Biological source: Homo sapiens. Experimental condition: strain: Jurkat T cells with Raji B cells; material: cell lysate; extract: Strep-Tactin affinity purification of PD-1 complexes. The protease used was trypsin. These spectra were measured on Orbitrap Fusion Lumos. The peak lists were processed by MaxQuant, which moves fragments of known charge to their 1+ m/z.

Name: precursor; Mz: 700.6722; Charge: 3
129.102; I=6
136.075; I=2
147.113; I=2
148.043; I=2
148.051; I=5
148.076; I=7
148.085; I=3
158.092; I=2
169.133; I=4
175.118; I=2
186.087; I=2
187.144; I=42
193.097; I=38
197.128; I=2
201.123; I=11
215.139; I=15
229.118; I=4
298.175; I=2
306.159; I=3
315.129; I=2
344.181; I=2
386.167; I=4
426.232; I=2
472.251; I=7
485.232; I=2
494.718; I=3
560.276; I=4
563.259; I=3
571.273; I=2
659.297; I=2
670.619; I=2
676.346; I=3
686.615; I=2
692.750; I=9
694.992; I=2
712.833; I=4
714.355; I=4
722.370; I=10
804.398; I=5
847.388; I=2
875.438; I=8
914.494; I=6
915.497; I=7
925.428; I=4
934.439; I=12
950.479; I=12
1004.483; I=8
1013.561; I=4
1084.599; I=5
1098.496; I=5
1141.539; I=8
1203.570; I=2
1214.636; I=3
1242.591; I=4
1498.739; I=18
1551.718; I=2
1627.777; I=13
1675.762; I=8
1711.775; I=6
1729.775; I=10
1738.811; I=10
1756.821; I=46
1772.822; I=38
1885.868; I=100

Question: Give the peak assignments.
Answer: 158.092: y1-NH3, 175.118: y1, 187.144: a2, 197.128: b2-H2O, 215.139: b2, 306.159: y2, 344.181: b3, 563.259: y4, 571.273: y9++, 676.346: y5, 694.992: precursor-NH3+++, 712.833: b12++, 714.355: y11++, 804.398: y6, 875.438: y7, 934.439: y15-H2O++, 1004.483: y8, 1141.539: y9, 1242.591: y10, 1498.739: y12, 1627.777: y13, 1738.811: y14-H2O, 1756.821: y14, 1885.868: y15

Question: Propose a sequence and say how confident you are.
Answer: TLEEEAK[Carbamidomethyl]THEAQIQEMR (prob. 0.90)

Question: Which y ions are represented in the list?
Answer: y1, y2, y4, y5, y6, y7, y8, y9, y10, y11, y12, y13, y14 and y15.